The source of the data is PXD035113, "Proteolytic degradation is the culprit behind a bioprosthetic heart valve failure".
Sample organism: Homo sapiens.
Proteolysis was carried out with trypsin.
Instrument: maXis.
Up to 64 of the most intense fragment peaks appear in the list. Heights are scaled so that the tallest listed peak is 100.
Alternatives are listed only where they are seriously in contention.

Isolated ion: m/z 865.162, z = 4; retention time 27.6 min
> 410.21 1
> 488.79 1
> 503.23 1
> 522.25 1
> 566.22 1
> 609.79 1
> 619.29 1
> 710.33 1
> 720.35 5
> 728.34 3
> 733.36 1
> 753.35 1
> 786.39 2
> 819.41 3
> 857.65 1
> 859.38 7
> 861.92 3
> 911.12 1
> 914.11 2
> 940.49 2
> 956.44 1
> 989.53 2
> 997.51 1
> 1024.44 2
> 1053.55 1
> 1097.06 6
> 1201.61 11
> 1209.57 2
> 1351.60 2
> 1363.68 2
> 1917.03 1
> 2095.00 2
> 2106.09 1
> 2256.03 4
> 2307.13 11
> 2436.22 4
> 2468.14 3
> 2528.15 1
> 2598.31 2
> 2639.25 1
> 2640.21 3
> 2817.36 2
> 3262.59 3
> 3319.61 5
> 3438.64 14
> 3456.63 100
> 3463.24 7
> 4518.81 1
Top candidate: HGMTLTSMYQN(+0.98)SNIQIHHYPNGIVTVNC(+57.02)AR, 30%; alternatively HGMTLTSMYQNSNIQIHHYPNGIVTVNC(+57.02)AR selected as M+1, 30%; alternatively HGMTLTSMYQNSNIQIHHYPN(+0.98)GIVTVNC(+57.02)AR, 25%; alternatively HGMTLTSMYQ(+0.98)NSNIQIHHYPNGIVTVNC(+57.02)AR, 5%
Neutral mass: 3456.619 Da
Peak annotations (best match): y(7)++ 410.21 | b(5)-H2O 522.25 | y(5) 619.29 | b(7)-H2O 710.33 | y(6) 720.35 | b(7) 728.34 | b(19)+++ 753.35 | y(7) 819.41 | b(8) 859.38 | y(9) 989.53 | y(18)++ 1053.55 | y(19)++ 1097.06 | y(21)-H2O++ 1209.57 | y(12) 1363.68 | b(18) 2095.00 | y(18) 2106.09 | y(21) 2436.22 | b(23) 2639.25 | y(24) 2817.36